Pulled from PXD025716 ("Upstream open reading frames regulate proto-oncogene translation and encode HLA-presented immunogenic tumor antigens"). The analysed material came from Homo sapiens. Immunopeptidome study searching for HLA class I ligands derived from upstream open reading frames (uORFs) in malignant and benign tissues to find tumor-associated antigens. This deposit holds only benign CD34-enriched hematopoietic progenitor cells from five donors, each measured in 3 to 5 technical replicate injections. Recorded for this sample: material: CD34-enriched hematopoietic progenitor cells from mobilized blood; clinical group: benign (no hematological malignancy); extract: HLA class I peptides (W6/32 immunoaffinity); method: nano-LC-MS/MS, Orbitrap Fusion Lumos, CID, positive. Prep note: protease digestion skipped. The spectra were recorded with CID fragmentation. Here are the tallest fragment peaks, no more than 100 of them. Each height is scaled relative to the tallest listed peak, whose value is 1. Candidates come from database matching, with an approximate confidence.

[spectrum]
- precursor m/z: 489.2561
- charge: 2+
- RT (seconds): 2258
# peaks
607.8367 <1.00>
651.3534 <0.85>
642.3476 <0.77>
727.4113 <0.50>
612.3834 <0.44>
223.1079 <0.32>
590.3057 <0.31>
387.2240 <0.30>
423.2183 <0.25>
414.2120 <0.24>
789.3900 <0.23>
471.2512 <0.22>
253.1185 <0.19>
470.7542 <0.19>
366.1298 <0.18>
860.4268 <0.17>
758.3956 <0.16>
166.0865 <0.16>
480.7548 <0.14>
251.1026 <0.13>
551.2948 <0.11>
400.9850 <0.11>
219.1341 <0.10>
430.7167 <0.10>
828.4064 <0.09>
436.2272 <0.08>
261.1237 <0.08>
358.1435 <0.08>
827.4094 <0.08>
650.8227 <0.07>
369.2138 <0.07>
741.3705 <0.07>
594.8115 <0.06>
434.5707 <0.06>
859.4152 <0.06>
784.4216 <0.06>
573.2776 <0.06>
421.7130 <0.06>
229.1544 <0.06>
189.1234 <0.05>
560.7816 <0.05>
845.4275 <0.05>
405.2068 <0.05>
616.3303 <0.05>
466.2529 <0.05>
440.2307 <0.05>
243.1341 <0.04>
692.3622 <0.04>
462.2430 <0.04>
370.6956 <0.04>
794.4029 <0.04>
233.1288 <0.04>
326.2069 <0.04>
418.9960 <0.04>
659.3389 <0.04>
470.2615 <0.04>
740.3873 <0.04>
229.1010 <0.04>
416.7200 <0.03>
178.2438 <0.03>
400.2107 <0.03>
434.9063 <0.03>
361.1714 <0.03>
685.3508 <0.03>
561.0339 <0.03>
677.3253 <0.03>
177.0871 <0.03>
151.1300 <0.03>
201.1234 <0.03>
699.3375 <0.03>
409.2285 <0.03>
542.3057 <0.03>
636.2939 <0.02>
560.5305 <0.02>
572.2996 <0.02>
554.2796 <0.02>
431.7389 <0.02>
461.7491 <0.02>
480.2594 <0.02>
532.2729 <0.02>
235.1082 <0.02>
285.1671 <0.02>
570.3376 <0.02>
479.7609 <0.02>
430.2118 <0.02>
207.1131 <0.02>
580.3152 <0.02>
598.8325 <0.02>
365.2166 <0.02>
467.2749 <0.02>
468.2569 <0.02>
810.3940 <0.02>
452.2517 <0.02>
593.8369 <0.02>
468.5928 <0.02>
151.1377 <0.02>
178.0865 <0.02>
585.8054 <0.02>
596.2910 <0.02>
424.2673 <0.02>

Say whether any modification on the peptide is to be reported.
The answer is no.

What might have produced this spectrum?
- SYDPRAVAV (prob. 0.95)

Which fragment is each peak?
189.1234 y2, 223.1079 a2, 251.1026 b2, 366.1298 b3, 421.7130 b8-H2O++, 424.2673 int. PRAV, 430.7167 b8++, 612.3834 y6, 727.4113 y7, 789.3900 b7, 860.4268 b8
Likely also present: QRFGTPASL [z=2] - 219.1341 y2, 285.1671 b2, 387.2240 y4, 590.3057 b5, 692.3622 y7, 758.3956 b7, 845.4275 b8